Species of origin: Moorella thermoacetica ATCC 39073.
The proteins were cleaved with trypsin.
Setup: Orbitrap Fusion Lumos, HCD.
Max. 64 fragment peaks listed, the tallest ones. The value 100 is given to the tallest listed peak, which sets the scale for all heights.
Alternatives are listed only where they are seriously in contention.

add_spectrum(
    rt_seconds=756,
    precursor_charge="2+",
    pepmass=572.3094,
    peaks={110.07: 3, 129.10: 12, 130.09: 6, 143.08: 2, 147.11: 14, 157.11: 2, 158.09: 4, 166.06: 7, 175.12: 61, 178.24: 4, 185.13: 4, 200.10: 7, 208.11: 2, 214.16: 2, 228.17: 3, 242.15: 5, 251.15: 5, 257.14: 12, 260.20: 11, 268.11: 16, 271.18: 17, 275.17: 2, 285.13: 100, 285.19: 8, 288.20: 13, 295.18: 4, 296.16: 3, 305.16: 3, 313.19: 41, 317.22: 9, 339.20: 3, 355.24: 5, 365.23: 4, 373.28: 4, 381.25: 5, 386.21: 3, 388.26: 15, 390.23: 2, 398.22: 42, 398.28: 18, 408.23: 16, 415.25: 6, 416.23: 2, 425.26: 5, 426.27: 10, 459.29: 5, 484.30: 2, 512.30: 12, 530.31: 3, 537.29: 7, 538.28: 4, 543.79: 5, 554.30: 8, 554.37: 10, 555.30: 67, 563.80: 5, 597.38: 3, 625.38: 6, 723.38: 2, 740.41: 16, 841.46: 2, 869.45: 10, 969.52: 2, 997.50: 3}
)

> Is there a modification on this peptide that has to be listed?
Negative.

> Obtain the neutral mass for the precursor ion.
From (m/z − 1.00728) × 2 we get 1142.604 Da.

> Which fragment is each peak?
y1-18 (129.10), y1-17 (130.09), y1 (147.11), y2 (275.17), y3-18 (386.21), a4 (484.30), b4 (512.30), precursor-17^2 (563.80), a5 (597.38), b5 (625.38), b6-17 (723.38), b6 (740.41), a7 (841.46), b7 (869.45), b8 (997.50)

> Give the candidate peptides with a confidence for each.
{"RQNIIDEQK": "almost certain, 99%"}

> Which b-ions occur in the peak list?
b4, b5, b6, b7 and b8.

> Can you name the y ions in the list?
y1 and y2.

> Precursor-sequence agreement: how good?
Computed m/z 572.3095, giving -0.1 ppm error.

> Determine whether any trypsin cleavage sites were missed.
No cut occurred after R1, so the count is 1.